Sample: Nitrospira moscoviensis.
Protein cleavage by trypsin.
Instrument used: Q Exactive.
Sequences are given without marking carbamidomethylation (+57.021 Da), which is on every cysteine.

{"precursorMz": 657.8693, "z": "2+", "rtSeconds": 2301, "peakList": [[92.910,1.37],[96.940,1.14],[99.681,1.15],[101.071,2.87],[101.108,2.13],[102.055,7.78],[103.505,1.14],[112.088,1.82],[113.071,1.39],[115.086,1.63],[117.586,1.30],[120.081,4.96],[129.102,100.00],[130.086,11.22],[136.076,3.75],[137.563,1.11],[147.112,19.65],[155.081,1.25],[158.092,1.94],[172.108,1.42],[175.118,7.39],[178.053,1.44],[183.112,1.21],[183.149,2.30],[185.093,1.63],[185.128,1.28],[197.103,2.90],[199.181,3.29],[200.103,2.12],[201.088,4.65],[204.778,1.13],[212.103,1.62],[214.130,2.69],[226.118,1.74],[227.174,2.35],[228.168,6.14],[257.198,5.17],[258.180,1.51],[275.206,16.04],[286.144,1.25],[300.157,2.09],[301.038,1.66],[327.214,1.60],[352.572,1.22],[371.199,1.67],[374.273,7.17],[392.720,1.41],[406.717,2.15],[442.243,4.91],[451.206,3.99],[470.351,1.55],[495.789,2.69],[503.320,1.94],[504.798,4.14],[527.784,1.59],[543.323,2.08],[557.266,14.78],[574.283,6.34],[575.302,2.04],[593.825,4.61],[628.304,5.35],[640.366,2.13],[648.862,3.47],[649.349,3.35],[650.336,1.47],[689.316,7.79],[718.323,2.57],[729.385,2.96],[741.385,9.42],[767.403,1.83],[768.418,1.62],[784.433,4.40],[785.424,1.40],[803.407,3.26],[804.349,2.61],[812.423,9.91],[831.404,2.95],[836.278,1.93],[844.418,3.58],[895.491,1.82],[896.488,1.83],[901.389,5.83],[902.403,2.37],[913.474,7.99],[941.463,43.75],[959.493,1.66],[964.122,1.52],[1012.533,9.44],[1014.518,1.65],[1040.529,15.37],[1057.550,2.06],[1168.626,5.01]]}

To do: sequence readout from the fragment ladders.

Neutral mass 1313.724 Da (precursor m/z 657.8693, 2+).

y series | from C-terminus | start H2O + H+ (19.018):
y1 147.112: +128.094 = K
y2 275.206: +128.094 = K
y3 374.273: +99.067 = V
y4 503.320: +129.047 = E
What is left from the last y ion to MH+: 811.41 = a gap that this step does not resolve

Starting from a proton (1.007), the b series reads from the N-terminus:
b2 214.130: +213.123 = a gap, perhaps G + R, or N + V
b3 327.214: +113.084 = L/I
b4 442.243: +115.029 = D
b5 557.266: +115.023 = D
b6 628.304: +71.038 = A
b7 741.385: +113.081 = L/I
b8 812.423: +71.038 = A
b9 941.463: +129.040 = E
b10 1040.529: +99.066 = V
b11 1168.626: +128.097 = K
Step from the last b ion to MH+ less water: 128.09 = K

Partial sequence: [213.123]LDDALAEVKK. L is written for L/I.

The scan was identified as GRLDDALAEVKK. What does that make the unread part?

The gap of 213.123 is GR, calculated 213.123.
Whole peptide: calculated 1313.730 Da, measured 1313.724.

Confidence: 0.99
Assignments: imm(K) 101.11, imm(E) 102.06, imm(R-NH3) 112.09, y1-H2O 129.10, y1-NH3 130.09, y1 147.11, b2-NH3 197.10, b2 214.13, y2-H2O 257.20, y2-NH3 258.18, y2 275.21, DAL internal 300.16, b3 327.21, b7++ 371.20, y3 374.27, b8++ 406.72, b4 442.24, y4 503.32, b5 557.27, b6 628.30, precursor-H2O++ 648.86, precursor-NH3++ 649.35, b7 741.39, a8 784.43, b8 812.42, a9 913.47, b9 941.46, a10 1012.53, b10 1040.53, b11 1168.63